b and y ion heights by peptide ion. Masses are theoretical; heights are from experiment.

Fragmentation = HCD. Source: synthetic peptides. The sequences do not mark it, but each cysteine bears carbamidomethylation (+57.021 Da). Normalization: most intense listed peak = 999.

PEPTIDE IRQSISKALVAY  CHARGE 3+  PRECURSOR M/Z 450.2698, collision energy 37
(182.081 | 999) <y1>, (253.118 | 85) <y2>, (270.192 | 22) <b2>, (398.251 | 34) <b3>
(407.251 | 16) <b7++>, (442.769 | 98) <b8++>, (485.283 | 82) <b4>, (499.311 | 49) <b9++>
(598.367 | 115) <b5>, (685.399 | 124) <b6>, (813.494 | 85) <b7>, (884.531 | 50) <b8>

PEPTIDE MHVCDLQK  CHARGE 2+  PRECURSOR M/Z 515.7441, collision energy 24
(147.113 | 160) <y1>, (269.107 | 844) <b2>, (275.171 | 41) <y2>, (322.120 | 15) <b5++>
(368.175 | 252) <b3>, (378.662 | 21) <b6++>, (388.255 | 131) <y3>, (442.691 | 8) <b7++>
(450.224 | 715) <y7++>, (503.282 | 35) <y4>, (528.206 | 15) <b4>, (643.233 | 165) <b5>
(663.313 | 321) <y5>, (756.317 | 97) <b6>, (762.381 | 999) <y6>, (884.375 | 146) <b7>
(899.440 | 143) <y7>

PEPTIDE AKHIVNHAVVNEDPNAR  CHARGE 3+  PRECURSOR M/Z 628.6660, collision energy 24
(175.119 | 12) <y1>, (200.139 | 231) <b2>, (246.156 | 10) <y2>, (337.198 | 61) <b3>
(400.730 | 109) <b7++>, (408.186 | 17) <y7++>, (436.248 | 683) <b8++>, (450.282 | 88) <b4>
(457.252 | 551) <y4>, (457.720 | 67) <y8++>, (485.783 | 999) <b9++>, (507.254 | 19) <y9++>
(535.317 | 629) <b10++>, (542.773 | 52) <y10++>, (549.351 | 44) <b5>, (572.279 | 179) <y5>
(592.338 | 222) <b11++>, (611.302 | 70) <y11++>, (656.860 | 266) <b12++>, (668.324 | 60) <y12++>
(701.321 | 139) <y6>, (714.373 | 542) <b13++>, (717.858 | 164) <y13++>, (774.400 | 284) <y14++>
(800.453 | 65) <b7>, (815.364 | 475) <y7>, (842.929 | 647) <y15++>, (855.440 | 14) <b16++>
(871.490 | 13) <b8>, (914.433 | 514) <y8>, (970.558 | 64) <b9>, (1013.501 | 304) <y9>
(1084.538 | 41) <y10>

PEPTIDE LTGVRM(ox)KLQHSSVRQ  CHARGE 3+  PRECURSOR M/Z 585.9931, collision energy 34
(147.076 | 169) <y1>, (215.139 | 154) <b2>, (357.188 | 384) <y6++>, (401.734 | 33) <b7++>
(402.246 | 67) <y3>, (458.276 | 81) <b8++>, (477.759 | 35) <y8++>, (489.278 | 296) <y4>
(522.305 | 276) <b9++>, (541.807 | 36) <y9++>, (576.310 | 999) <y5>, (590.835 | 170) <b10++>
(677.867 | 34) <b12++>, (713.369 | 684) <y6>, (771.420 | 174) <y13++>, (802.460 | 55) <b7>
(821.944 | 196) <y14++>, (841.427 | 200) <y7>, (915.544 | 50) <b8>, (954.512 | 42) <y8>
(1043.603 | 60) <b9>

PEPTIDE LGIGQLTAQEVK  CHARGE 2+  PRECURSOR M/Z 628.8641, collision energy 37
(147.113 | 256) <y1>, (171.113 | 559) <b2>, (246.181 | 340) <y2>, (284.197 | 116) <b3>
(338.187 | 36) <y6++>, (341.218 | 92) <b4>, (375.224 | 188) <y3>, (469.277 | 85) <b5>
(487.269 | 16) <y9++>, (503.282 | 294) <y4>, (574.320 | 521) <y5>, (675.367 | 909) <y6>
(754.446 | 10) <b8>, (788.451 | 752) <y7>, (916.510 | 132) <y8>, (973.531 | 999) <y9>
(1086.615 | 50) <y10>, (1143.637 | 162) <y11>

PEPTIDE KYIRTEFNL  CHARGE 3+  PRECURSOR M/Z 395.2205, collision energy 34
(132.102 | 875) <y1>, (246.145 | 18) <y2>, (281.179 | 103) <b4++>, (292.166 | 108) <b2>
(331.703 | 143) <b5++>, (396.224 | 999) <b6++>, (405.250 | 37) <b3>, (469.758 | 325) <b7++>
(526.780 | 345) <b8++>, (528.280 | 12) <y8++>, (561.351 | 75) <b4>, (662.398 | 47) <b5>
(791.441 | 335) <b6>, (938.509 | 150) <b7>